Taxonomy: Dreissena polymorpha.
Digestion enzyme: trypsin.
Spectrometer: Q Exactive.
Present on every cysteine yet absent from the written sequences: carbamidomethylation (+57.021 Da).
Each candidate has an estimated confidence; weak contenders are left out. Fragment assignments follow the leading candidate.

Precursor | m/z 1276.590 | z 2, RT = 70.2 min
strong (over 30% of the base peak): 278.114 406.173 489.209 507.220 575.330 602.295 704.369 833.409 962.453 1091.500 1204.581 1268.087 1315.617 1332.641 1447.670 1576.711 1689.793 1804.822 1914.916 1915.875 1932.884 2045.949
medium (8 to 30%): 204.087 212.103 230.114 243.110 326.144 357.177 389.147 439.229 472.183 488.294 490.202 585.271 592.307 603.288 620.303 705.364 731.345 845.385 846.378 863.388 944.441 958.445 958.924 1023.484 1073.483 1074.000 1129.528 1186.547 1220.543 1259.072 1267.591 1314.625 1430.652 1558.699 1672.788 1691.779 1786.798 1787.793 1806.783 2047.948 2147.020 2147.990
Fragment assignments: y4 at 488.294, y5 at 575.330, y6 at 704.369, y7 at 833.409, y8 at 962.453, y9 at 1091.500, y10 at 1204.581, y11 at 1332.641, y12 at 1447.670, y13 at 1576.711, y14 at 1689.793, y15 at 1804.822, y16 at 1932.884, y17 at 2045.949, y17(2+) at 1023.484, y18 at 2147.020, y18(2+) at 1074.000, b2 at 278.114, b3 at 406.173, b4 at 507.220, b5 at 620.303, b7 at 863.388, b10 at 1220.543, y8-H2O at 944.441, y9-H2O at 1073.483, y11-H2O at 1314.625, y11-NH3 at 1315.617, y12-NH3 at 1430.652, y13-H2O at 1558.699, y15-H2O at 1786.798, y15-NH3 at 1787.793, y19-NH3(2+) at 1129.528, b3-NH3 at 389.147, b4-H2O at 489.209, b5-H2O at 602.295, a5 at 592.307, p-H2O(2+) at 1267.591, p-NH3(2+) at 1268.087, int. QT-H2O at 212.103, int. QT at 230.114, int. NQ at 243.110, int. IQD at 357.177
Possible identities: {"YNQTIQDLEDQLEEEESGRQK": "99%"}
PTMs: none; Formula: C105H166N30O44; Calculated monoisotopic mass: 2551.1674 Da; Intensity explained: 79%; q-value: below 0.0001; Protein match: Myosin motor domain-containing protein (DPMN_026642, A0A9D4RDQ0); Position in protein: 841-861; Organism: Dreissena polymorpha; Measured neutral mass: 2551.165 Da; Order not fixed by the main ion series: Y1-N2, G18-K21